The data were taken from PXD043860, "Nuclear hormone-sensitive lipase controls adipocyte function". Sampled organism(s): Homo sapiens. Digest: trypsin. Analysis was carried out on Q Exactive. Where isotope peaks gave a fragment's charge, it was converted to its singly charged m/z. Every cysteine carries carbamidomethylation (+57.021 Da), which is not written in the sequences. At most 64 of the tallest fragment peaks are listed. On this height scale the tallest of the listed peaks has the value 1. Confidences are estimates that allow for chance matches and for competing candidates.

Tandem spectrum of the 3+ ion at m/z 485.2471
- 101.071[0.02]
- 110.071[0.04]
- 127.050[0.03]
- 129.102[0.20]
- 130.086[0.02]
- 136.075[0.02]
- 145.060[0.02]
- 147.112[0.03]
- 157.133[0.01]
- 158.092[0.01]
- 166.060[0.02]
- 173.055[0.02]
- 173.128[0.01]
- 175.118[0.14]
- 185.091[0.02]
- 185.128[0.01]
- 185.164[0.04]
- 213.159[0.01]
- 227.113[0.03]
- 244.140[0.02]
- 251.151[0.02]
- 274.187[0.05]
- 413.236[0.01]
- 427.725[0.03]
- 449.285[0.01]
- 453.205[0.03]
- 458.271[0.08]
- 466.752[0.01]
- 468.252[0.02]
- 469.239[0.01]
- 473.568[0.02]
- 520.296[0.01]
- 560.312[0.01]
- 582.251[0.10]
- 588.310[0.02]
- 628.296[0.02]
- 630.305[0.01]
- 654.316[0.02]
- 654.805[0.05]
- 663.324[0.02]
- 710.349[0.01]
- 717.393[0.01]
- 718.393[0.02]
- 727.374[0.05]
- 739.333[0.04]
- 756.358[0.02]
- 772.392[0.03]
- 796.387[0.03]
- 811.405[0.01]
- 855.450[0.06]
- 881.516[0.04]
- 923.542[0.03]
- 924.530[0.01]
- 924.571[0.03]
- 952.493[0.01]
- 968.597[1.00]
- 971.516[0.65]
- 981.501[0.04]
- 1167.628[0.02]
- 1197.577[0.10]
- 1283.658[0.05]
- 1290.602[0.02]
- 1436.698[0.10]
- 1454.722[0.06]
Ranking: {"KQSEGLTKEYDR": "near certain, 99%"}
Elemental formula: C61H100N18O23
Monoisotopic mass: 1452.7209 Da
Precursor error: -1.0 ppm
Intensity explained: 18%
Cleavages seen: 8 of 11
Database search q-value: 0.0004
Source protein: B-cell receptor-associated protein 31 (BCAP31, P51572)
Position in protein: 214-225
Protein's organism: Homo sapiens
Neutral mass: 1452.719 Da
Order taken from the database: S3-E4, G5-L6, Y10-D11
Fragment assignments: 101.071: immonium Q; 136.075: immonium Y; 158.092: y1-NH3; 175.118: y1; 453.205: y3; 582.251: y4; 654.316: y11-H2O++; 654.805: y11-NH3++; 663.324: y11++; 710.349: y5; 727.374: b7-NH3; 811.405: y6; 855.450: b8-NH3; 981.501: y8; 1197.577: y10